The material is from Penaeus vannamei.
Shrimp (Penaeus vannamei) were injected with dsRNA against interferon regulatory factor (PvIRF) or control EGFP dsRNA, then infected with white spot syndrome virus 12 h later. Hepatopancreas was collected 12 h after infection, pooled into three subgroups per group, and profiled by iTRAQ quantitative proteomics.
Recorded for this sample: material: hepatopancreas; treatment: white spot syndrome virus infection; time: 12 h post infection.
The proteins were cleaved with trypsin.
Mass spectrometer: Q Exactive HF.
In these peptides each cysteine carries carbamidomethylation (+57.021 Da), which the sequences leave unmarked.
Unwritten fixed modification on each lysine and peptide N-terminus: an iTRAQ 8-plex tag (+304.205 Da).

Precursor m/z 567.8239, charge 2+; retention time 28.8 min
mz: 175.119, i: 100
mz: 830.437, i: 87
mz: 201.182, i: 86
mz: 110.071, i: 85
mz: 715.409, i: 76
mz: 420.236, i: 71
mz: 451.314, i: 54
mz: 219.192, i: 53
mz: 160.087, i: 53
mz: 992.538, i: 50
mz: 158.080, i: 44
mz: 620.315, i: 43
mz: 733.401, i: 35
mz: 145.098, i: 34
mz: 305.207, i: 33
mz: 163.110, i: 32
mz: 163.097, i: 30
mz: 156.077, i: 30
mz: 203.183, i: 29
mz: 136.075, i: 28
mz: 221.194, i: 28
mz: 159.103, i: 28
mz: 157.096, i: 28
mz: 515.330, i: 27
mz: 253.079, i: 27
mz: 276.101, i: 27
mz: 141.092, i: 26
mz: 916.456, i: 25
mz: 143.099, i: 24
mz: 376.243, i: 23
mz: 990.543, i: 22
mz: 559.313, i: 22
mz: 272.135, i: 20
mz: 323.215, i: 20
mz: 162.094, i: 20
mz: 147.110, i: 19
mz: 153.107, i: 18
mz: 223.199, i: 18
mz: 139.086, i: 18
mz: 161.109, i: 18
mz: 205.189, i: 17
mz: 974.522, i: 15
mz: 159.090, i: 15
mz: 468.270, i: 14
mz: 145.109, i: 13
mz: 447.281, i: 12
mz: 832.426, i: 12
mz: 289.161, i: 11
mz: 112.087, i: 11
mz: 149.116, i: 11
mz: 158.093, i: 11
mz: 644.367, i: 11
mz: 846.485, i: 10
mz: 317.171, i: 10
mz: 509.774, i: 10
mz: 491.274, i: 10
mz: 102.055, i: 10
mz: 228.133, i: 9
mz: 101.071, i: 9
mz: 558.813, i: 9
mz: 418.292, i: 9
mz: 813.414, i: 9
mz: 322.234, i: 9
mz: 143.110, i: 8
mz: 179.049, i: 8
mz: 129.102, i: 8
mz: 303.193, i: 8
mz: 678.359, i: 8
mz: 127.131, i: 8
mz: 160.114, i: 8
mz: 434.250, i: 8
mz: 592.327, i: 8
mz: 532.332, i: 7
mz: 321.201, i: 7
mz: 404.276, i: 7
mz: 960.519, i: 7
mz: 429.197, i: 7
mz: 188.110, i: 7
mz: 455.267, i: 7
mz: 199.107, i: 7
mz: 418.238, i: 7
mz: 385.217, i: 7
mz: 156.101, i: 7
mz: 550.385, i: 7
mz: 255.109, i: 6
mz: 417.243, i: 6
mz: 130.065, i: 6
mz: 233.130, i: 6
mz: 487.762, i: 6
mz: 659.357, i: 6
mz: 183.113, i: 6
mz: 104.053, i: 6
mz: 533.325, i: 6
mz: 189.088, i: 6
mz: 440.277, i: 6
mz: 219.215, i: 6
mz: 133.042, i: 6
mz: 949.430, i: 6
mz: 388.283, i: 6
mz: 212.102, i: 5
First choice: DAELLNR (confidence 0.98)
PTMs: only the fixed ones
Backbone bonds with an ion: 6 of 6
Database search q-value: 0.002
Protein match: Putative hemocytin (C7M84_019118, A0A3R7P7D5)
Location: 2347-2353
Measured neutral mass: 1133.633 Da
Termini: one end was not made by the enzyme
Interpreted peaks: 175.119 -> y1, 289.161 -> y2, 515.330 -> y4, 644.367 -> y5, 715.409 -> y6, 420.236 -> b1, 491.274 -> b2, 620.315 -> b3, 733.401 -> b4, 846.485 -> b5, 960.519 -> b6, 158.093 -> y1-NH3, 272.135 -> y2-NH3, 385.217 -> y3-NH3, 592.327 -> a3, 558.813 -> precursor-H2O²⁺, 559.313 -> precursor-NH3²⁺, 102.055 -> imm(E), 112.087 -> imm(R-NH3)